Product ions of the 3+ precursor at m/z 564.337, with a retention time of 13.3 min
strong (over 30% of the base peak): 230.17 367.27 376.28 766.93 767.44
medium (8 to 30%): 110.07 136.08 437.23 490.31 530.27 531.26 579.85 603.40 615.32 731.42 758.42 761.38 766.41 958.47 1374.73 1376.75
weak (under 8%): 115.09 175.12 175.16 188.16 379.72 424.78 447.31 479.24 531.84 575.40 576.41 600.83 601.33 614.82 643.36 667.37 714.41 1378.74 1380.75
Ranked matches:
- (tmt)-GGGELAEDK(tmt)K(tmt): high
Mods: a TMT 6/10/11-plex tag on the N-terminus, a TMT 6/10/11-plex tag on K9 and a TMT 6/10/11-plex tag on K10
Source protein: ATPase family, AAA domain containing 5 (ATAD5, A0A8V1ADY7)
Observed mass: 1689.989 Da
Peak annotations: 230.17 -> intact tag, 367.27 -> y2²⁺, 376.28 -> y1, 424.78 -> y3²⁺, 530.27 -> b4, 643.36 -> b5, 958.47 -> b8

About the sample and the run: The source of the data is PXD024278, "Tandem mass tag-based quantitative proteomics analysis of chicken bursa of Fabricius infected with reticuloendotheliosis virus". The sample originates from Gallus gallus. Experimental condition: strain: specific-pathogen-free chicken; material: bursa of Fabricius; fraction: 5. Digested with trypsin. Instrument used: Q Exactive Plus. Fragmentation used: HCD.